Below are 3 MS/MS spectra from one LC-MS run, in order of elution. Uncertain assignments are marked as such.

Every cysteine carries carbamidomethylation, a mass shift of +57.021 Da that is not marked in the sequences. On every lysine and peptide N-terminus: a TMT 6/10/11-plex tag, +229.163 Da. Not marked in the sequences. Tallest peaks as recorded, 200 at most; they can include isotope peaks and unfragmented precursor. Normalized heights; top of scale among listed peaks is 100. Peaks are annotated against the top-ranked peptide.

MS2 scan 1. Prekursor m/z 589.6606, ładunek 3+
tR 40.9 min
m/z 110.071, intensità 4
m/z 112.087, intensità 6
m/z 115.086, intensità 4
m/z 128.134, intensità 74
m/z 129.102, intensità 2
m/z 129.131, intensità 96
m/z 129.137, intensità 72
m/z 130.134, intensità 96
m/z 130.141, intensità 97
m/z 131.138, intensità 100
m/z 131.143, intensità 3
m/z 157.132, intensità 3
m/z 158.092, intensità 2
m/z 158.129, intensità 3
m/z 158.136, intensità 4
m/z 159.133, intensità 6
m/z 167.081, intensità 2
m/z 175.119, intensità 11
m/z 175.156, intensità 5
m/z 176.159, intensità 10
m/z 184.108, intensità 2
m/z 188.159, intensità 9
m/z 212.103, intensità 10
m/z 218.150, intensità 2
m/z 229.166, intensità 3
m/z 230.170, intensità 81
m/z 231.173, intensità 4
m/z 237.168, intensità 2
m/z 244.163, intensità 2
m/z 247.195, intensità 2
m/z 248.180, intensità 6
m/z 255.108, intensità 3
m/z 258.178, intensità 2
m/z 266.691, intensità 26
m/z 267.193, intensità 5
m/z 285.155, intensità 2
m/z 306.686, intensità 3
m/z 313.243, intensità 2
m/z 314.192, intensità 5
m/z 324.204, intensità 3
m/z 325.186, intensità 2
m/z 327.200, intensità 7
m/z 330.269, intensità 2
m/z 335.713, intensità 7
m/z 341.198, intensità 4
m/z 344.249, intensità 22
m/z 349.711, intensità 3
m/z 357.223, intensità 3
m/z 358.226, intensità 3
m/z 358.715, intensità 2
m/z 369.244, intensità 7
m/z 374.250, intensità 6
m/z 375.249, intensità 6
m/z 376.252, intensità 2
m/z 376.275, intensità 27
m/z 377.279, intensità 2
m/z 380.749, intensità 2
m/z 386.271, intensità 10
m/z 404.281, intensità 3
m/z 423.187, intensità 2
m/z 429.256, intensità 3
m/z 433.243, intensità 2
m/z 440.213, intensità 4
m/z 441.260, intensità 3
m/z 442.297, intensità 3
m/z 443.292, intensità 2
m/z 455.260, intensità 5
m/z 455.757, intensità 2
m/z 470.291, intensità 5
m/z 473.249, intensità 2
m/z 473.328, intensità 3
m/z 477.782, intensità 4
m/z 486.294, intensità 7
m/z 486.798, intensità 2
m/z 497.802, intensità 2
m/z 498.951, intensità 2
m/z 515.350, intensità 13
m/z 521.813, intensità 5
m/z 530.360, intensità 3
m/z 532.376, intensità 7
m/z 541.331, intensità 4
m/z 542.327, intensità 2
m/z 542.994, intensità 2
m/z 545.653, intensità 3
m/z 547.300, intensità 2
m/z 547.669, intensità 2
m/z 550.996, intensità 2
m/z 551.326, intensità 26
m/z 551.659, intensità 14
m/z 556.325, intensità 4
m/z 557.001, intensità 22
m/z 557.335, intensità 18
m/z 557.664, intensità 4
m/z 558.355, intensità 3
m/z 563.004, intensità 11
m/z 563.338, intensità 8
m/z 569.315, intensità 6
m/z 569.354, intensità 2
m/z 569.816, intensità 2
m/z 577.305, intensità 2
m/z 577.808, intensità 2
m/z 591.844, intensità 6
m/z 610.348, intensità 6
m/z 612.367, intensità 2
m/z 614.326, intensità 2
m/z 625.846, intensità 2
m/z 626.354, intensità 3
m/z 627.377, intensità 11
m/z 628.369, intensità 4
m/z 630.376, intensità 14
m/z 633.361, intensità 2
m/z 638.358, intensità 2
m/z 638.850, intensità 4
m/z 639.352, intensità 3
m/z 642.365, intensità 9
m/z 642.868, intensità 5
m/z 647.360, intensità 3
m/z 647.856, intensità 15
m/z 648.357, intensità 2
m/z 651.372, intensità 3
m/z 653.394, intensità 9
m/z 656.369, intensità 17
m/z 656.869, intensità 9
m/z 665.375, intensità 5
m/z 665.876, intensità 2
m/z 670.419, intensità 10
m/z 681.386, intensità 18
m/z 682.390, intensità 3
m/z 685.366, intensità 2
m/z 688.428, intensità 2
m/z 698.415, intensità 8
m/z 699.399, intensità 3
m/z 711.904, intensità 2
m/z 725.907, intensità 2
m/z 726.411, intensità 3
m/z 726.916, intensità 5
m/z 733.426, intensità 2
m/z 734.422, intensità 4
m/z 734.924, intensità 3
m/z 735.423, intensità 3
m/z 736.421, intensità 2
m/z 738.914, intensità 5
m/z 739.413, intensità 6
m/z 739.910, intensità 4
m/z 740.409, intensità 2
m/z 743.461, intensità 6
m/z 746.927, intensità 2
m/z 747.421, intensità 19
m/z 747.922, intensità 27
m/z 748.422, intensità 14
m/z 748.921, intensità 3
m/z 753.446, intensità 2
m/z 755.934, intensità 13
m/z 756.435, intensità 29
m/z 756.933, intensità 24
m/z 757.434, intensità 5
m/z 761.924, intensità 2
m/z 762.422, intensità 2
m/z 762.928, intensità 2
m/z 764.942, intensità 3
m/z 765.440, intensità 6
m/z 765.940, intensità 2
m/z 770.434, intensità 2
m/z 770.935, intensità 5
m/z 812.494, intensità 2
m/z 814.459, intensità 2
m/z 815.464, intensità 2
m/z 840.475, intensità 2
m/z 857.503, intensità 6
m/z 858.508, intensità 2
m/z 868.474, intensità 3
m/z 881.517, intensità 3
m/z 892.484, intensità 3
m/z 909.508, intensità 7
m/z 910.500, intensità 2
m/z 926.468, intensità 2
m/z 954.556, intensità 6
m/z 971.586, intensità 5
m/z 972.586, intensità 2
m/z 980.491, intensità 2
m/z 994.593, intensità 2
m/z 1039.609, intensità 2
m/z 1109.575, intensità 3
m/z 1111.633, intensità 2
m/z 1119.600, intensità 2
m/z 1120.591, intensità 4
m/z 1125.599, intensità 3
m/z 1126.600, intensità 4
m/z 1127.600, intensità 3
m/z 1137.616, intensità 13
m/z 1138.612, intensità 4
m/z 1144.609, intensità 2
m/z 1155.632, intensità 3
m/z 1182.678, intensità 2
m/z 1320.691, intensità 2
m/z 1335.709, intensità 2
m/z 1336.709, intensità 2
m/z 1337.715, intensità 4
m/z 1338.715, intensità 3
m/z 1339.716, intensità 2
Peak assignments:
112.087,immonium R-NH3
128.134,tag reporter
129.131,tag reporter
129.137,tag reporter
130.134,tag reporter
130.141,tag reporter
131.138,tag reporter
131.143,tag reporter
230.170,whole tag
231.173,whole tag M+1
244.163,b2(2+)
258.178,y2-NH3(2+)
266.691,y2(2+)
267.193,y2(2+) M+1
314.192,b4-H3PO4(2+)
324.204,y3(2+)
325.186,int. PNL
349.711,b5-H3PO4(2+)
376.275,y1
377.279,y1 M+1
380.749,y4(2+)
386.271,b1
429.256,y5-NH3(2+)
440.213,int. PNLD
455.260,b7-H3PO4(2+)
455.757,b7-H3PO4(2+) M+1
470.291,b2-NH3
477.782,y6-NH3(2+)
486.294,y6(2+)
486.798,y6(2+) M+1
515.350,y2-NH3
521.813,y7(2+)
530.360,a3
532.376,y2
541.331,b3-NH3
556.325,y8-H3PO4(2+)
557.001,parent-H3PO4(3+)
557.335,parent-H3PO4(3+) M+1
557.664,parent-H3PO4(3+) M+2
558.355,b3
569.315,b9-H3PO4(2+)
569.816,b9-H3PO4(2+) M+1
591.844,y9-H3PO4(2+)
627.377,b4-H3PO4
630.376,y3-NH3
642.365,y10-H3PO4(2+)
642.868,y10-H3PO4(2+) M+1
647.360,b10-H3PO4(2+)
698.415,b5-H3PO4
743.461,y4-NH3
857.503,y5-NH3
858.508,y5-NH3 M+1
909.508,b7-H3PO4
954.556,y6-NH3
971.586,y6
972.586,y6 M+1
1111.633,y8-H3PO4
1137.616,b9-H3PO4
1138.612,b9-H3PO4 M+1
1182.678,y9-H3PO4
Sequence: RTAS[Phospho]APNLDRK - firm
Modifications: phosphorylation on S4 | Chemical formula: C66[13C]8H130N21[15N]2O24P | Precursor neutral mass: 1765.960 Da

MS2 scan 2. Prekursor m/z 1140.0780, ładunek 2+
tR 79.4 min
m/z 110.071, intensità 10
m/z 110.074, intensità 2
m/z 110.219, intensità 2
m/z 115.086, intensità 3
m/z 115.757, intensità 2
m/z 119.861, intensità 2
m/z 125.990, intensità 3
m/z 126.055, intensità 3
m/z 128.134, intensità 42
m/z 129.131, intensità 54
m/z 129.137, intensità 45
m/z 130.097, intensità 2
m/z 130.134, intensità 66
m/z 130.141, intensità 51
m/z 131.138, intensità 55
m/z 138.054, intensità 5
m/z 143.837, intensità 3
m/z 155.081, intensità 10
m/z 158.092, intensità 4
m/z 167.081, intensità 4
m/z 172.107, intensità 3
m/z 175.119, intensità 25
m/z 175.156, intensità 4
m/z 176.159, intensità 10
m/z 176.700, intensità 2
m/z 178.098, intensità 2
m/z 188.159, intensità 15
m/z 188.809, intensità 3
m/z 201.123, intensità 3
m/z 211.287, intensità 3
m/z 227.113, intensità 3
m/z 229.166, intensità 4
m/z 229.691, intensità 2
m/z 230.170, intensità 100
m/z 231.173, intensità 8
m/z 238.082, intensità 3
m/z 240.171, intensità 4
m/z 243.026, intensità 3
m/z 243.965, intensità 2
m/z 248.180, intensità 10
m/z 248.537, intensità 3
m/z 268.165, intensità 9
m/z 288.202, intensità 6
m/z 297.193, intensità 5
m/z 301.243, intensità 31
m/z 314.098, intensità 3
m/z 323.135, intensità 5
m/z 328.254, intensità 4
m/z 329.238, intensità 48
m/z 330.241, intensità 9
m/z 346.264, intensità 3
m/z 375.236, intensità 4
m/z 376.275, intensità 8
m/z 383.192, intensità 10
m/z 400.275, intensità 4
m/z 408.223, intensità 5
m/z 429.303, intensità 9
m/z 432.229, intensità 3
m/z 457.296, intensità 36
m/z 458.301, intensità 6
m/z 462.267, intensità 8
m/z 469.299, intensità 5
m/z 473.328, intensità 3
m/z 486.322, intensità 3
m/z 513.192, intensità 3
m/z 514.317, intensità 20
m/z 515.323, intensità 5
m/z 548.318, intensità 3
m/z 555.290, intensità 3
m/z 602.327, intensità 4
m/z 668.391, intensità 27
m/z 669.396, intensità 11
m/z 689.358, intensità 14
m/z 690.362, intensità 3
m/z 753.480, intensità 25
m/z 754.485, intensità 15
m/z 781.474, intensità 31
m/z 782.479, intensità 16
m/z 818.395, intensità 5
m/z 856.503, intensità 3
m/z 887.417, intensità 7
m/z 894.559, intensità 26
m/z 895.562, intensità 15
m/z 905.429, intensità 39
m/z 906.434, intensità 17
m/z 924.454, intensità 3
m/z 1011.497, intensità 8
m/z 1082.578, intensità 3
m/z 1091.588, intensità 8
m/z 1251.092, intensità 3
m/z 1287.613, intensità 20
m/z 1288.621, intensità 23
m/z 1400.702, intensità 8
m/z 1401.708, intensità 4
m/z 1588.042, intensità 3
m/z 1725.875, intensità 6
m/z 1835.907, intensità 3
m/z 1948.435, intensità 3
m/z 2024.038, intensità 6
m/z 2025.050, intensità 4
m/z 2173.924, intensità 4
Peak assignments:
128.134,tag reporter
129.131,tag reporter
129.137,tag reporter
130.134,tag reporter
130.141,tag reporter
131.138,tag reporter
155.081,int. GP
158.092,y1-NH3
175.119,y1
201.123,int. SI
230.170,whole tag
231.173,whole tag M+1
268.165,int. PGI
288.202,y2
301.243,a1
329.238,b1
330.241,b1 M+1
375.236,y3
383.192,int. PGLD
429.303,a2
457.296,b2
458.301,b2 M+1
462.267,y4
486.322,a3
514.317,b3
515.323,b3 M+1
602.327,y6-H3PO4
668.391,b5
669.396,b5 M+1
689.358,y7-H3PO4
690.362,y7-H3PO4 M+1
753.480,a6
754.485,a6 M+1
781.474,b6
782.479,b6 M+1
818.395,y8-H3PO4
894.559,b7
895.562,b7 M+1
905.429,y9-H3PO4
906.434,y9-H3PO4 M+1
1287.613,y13-H3PO4
1288.621,y13-H3PO4 M+1
1400.702,y14-H3PO4
1401.708,y14-H3PO4 M+1
Sequence: VQGPGILPGLDSESAS[Phospho]SSIR - fair; or VQGPGILPGLDSES[Phospho]ASSSIR - speculative
The site of the modification is ambiguous.
Precursor neutral mass: 2278.141 Da

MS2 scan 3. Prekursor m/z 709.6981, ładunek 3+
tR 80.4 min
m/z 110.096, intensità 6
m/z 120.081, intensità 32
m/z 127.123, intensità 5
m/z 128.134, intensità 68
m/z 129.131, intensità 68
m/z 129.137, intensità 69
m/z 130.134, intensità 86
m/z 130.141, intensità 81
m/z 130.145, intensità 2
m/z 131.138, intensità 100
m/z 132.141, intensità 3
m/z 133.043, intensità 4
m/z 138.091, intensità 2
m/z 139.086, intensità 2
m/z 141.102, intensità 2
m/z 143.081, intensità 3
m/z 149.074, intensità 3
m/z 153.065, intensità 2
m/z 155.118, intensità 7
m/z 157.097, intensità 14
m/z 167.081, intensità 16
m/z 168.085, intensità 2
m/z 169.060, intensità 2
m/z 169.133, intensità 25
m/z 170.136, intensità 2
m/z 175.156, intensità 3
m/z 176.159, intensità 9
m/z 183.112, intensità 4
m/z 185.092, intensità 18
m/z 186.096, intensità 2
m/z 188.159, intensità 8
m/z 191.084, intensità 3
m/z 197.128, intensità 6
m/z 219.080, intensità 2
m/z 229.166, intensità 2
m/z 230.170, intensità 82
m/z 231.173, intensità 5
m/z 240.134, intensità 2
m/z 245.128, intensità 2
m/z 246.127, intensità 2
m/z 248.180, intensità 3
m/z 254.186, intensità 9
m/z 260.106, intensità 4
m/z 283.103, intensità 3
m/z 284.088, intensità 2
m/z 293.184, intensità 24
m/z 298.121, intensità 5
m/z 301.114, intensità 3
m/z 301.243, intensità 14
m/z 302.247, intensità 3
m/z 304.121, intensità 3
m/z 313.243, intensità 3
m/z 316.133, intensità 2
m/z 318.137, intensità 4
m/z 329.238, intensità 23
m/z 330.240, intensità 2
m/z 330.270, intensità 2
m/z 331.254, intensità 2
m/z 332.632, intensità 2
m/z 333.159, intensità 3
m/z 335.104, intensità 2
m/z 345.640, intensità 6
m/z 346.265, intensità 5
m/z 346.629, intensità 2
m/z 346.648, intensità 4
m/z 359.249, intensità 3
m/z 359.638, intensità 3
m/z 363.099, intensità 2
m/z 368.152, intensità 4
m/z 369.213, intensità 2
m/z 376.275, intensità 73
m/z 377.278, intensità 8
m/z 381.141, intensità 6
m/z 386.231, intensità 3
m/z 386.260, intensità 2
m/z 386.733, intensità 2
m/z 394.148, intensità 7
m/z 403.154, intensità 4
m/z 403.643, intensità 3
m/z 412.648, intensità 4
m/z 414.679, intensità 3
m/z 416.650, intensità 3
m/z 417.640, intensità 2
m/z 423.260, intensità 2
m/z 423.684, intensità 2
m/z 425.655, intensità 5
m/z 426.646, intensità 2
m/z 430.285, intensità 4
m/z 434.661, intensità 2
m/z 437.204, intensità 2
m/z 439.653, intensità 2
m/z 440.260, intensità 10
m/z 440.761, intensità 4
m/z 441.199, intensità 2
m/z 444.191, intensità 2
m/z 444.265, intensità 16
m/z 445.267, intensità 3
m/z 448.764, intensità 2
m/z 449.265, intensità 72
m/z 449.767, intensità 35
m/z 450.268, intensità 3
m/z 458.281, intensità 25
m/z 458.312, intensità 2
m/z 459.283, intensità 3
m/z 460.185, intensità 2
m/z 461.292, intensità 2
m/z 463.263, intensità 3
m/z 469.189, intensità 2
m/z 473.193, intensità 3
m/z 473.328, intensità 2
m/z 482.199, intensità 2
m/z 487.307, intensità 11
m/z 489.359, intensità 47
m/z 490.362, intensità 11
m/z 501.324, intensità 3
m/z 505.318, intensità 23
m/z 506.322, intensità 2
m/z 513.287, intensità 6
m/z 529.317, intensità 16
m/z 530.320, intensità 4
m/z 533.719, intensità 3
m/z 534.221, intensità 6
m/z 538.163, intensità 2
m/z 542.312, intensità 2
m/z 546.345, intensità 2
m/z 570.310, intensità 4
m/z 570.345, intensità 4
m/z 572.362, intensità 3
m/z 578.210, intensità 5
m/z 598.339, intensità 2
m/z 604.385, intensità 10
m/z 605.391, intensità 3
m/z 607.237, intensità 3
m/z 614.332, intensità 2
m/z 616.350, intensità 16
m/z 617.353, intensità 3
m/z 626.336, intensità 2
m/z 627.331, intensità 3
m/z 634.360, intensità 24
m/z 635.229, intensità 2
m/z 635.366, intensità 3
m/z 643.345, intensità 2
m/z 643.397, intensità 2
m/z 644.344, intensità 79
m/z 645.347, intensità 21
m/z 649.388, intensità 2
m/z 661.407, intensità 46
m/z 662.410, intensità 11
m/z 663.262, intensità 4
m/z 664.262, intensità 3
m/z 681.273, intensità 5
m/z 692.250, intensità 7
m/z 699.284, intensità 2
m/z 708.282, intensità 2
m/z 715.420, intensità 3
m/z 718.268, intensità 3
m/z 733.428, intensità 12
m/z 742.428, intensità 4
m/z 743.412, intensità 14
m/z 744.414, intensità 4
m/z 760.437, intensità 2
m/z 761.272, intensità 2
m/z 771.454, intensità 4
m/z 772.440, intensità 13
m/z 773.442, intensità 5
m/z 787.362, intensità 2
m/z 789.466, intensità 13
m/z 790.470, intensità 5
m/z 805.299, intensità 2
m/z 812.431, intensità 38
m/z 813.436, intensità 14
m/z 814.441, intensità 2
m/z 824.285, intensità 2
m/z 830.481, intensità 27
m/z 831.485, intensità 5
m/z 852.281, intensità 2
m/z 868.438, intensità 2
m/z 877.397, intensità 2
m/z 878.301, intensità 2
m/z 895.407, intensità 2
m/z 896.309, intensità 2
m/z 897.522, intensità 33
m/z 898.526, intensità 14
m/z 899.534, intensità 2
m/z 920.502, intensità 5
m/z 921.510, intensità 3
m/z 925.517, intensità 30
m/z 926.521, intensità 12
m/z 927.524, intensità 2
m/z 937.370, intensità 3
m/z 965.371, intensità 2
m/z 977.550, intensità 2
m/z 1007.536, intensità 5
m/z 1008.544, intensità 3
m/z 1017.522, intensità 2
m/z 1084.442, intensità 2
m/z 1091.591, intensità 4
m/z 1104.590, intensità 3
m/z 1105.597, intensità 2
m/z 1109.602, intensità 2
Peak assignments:
127.123,tag reporter
128.134,tag reporter
129.131,tag reporter
129.137,tag reporter
130.134,tag reporter
130.141,tag reporter
130.145,tag reporter
131.138,tag reporter
132.141,tag reporter M+1
157.097,int. PS-CO
167.081,int. PS-H2O
168.085,int. PS-H2O M+1
185.092,int. PS
186.096,int. PS M+1
191.084,int. SM-CO
219.080,int. SM
230.170,whole tag
231.173,whole tag M+1
260.106,int. MQ
298.121,int. PSM-H2O
301.114,int. QGD
301.243,a1
302.247,a1 M+1
316.133,int. PSM
329.238,b1
330.240,b1 M+1
359.249,y1-NH3
376.275,y1
377.278,y1 M+1
386.231,y5-H2O(2+)
386.733,y5-H2O(2+) M+1
430.285,a2
444.191,int. PSMQ
458.281,b2
459.283,b2 M+1
489.359,y2
490.362,y2 M+1
501.324,a3
529.317,b3
530.320,b3 M+1
604.385,y3
605.391,y3 M+1
616.350,a4
617.353,a4 M+1
626.336,b4-H2O
643.397,y4-H2O
644.344,b4
645.347,b4 M+1
661.407,y4
662.410,y4 M+1
715.420,a5
743.412,b5
744.414,b5 M+1
771.454,y5-H2O
772.440,y5-NH3
773.442,y5-NH3 M+1
789.466,y5
790.470,y5 M+1
812.431,b6-H3PO4
813.436,b6-H3PO4 M+1
814.441,b6-H3PO4 M+2
920.502,y6
921.510,y6 M+1
925.517,b7-H3PO4
926.521,b7-H3PO4 M+1
927.524,b7-H3PO4 M+2
1007.536,y7
1008.544,y7 M+1
1104.590,y8
1105.597,y8 M+1
1109.602,b9-H3PO4
Sequence: VEADVS[Phospho]LPSMQGDLK - firm
Modifications: phosphorylation on S6 | Chemical formula: C83[13C]8H154N19[15N]2O32PS | Precursor neutral mass: 2126.072 Da

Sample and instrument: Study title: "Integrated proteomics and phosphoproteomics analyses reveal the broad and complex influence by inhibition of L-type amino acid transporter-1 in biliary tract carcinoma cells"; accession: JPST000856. Taxon: Homo sapiens. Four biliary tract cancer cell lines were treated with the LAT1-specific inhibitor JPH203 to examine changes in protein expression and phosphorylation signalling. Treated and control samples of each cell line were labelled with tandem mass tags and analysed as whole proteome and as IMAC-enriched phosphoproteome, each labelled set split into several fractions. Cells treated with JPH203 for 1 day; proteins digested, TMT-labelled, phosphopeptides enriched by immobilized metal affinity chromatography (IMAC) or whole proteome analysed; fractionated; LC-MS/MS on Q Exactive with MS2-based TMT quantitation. Digest: trypsin. These spectra were measured on Q Exactive.